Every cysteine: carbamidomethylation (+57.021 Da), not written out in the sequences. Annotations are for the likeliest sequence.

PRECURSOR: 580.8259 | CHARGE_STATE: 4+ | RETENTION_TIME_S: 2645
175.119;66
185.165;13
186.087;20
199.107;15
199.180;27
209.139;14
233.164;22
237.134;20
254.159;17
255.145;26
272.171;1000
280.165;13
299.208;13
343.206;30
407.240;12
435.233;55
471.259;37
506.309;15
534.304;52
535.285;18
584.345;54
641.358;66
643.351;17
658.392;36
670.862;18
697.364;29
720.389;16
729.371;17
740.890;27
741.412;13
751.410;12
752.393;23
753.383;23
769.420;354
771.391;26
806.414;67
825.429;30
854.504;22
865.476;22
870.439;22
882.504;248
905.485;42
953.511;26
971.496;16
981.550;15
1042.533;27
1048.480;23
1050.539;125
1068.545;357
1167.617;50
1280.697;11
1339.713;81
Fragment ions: 175.119 = y1, 186.087 = int. GQ, 199.107 = int. PT, 209.139 = int. VH-CO, 237.134 = int. VH, 254.159 = y2-H2O, 255.145 = y2-NH3, 272.171 = y2, 299.208 = b3, 435.233 = int. PTVH, 471.259 = b5, 534.304 = int. PTVHV, 584.345 = b6, 641.358 = b7, 643.351 = y6, 697.364 = int. PTVHVY, 751.410 = b8-H2O, 752.393 = b8-NH3, 769.420 = b8, 806.414 = y7, 854.504 = a9, 865.476 = b9-NH3, 882.504 = b9, 905.485 = y8, 1042.533 = y9, 1339.713 = y12
Best hit: KAVGDLGQIVPTVHVYGAKDPR (firm, 99%)
Explained intensity: 71%
Bond coverage: 13 of 21
Protein match: Serine hydrolase domain-containing protein (SMACR_03778, A0A8S8ZE55)
Protein positions: 237-258
Residues the ladder does not order: K1-V3, G4-D5, P11-V13, G17-D20

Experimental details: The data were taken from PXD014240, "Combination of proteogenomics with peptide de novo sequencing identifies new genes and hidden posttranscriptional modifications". The sample was prepared from Sordaria macrospora. Sample conditions: strain: R19027 (wild type); genotype: wild type; genome: PRJNA391581; material: mycelium; time: 7 days; medium: BMM liquid medium; method: trypsin digestion, pH 8. Digestion: trypsin.